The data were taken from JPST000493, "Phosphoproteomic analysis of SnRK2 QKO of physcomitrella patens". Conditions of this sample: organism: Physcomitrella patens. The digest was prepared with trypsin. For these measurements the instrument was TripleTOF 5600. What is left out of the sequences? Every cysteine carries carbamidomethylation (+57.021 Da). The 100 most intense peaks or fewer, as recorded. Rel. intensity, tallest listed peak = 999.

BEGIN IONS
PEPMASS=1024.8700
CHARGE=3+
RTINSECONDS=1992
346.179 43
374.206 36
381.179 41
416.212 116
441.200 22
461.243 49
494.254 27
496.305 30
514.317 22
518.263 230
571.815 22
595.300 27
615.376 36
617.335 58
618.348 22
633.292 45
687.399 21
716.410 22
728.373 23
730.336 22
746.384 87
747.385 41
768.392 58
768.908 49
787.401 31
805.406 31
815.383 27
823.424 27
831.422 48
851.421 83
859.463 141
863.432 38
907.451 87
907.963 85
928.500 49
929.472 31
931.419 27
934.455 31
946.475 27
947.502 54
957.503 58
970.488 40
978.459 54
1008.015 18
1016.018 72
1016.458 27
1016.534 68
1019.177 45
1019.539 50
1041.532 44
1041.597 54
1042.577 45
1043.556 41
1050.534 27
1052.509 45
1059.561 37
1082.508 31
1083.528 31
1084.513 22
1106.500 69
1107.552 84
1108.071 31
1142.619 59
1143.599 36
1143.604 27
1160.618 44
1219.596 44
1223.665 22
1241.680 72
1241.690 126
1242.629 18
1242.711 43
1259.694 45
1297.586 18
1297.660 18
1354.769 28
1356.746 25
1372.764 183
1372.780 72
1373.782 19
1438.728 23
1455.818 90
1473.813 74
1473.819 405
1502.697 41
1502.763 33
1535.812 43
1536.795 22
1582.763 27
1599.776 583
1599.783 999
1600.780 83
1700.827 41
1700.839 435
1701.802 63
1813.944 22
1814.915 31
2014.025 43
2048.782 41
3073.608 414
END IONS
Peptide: VVM[+15.9949]ATDLLSLTVLTPPGELGADM[+15.9949]VVGSAQR [0.99]
Formula: C132H226N34O45S2
Error: -0.0 ppm
Bond coverage: 18 of 29
Observed mass: 3071.588 Da
Fragment annotation: 461.243 y4, 617.335 y6 +VG, 716.410 y7 +V, 863.432 y8 +M[+15.9949], 978.459 y9 +D, 1219.596 y12 +LGA, 1502.697 y15 +PGE, 1599.783 y16 +P, 1700.827 y17 +T, 1813.944 y18 +L, 907.451 y18++, 2014.025 y20 +TV, 1107.552 y22++ +SL, 346.179 b3 +VVM[+15.9949], 518.263 b5 +AT, 633.292 b6 +D, 746.384 b7 +L, 859.463 b8 +L, 946.475 b9 +S, 1059.561 b10 +L, 1160.618 b11 +T, 1259.694 b12 +V, 1372.780 b13 +L, 1473.819 b14 +T, 1438.728 y15-CH4SO, 1582.763 y16-NH3, 728.373 b7-H2O, 1142.619 b11-H2O, 1241.680 b12-H2O, 1354.769 b13-H2O, 1455.818 b14-H2O, 1019.177 p-NH3+++, 1536.795 p++, 381.179 int(PPGE), 747.385 b7 iso1, 1373.782 b13 iso1, 1600.780 y16 iso1